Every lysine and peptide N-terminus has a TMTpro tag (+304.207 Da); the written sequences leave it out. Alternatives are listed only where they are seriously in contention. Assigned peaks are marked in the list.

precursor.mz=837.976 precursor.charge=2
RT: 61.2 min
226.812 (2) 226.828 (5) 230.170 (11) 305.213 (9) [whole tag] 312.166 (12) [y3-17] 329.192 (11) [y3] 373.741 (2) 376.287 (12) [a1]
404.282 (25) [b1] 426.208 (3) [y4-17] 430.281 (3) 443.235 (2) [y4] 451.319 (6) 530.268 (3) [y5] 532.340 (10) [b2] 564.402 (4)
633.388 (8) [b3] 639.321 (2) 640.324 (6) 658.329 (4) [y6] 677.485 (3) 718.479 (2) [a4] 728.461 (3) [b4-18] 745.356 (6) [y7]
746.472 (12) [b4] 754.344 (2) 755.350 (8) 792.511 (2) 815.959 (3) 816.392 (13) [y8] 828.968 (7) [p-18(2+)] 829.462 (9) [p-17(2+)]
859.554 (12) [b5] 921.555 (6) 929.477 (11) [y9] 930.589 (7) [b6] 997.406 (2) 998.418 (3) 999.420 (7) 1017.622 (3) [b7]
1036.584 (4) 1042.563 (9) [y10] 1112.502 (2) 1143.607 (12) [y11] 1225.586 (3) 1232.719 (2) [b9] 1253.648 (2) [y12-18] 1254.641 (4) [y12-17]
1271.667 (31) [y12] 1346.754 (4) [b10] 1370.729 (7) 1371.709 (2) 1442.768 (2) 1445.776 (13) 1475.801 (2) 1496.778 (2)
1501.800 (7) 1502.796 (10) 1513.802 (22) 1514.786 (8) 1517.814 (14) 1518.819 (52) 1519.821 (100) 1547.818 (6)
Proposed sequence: VQTLLASQSNPGR
Confidence: 99%
Could also be: none
Mods: only the fixed ones
Theoretical neutral mass: 1673.9385 Da
Intensity explained: 43%
Bond coverage: 10 of 12
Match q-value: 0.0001
Observed mass: 1673.937 Da
Residues the ladder does not order: P11-R13
Probable second peptide in the scan: GYDDEDILK (2+, m/z 838.45): 451.319 [y1], 564.402 [y2], 640.324 [b3], 677.485 [y3], 755.350 [b4], 792.511 [y4], 921.555 [y5], 999.420 [b6], 1036.584 [y6], 1112.502 [b7], 1225.586 [b8]

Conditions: Proteins were cut into peptides with trypsin. MS/MS acquired on Orbitrap Fusion Lumos.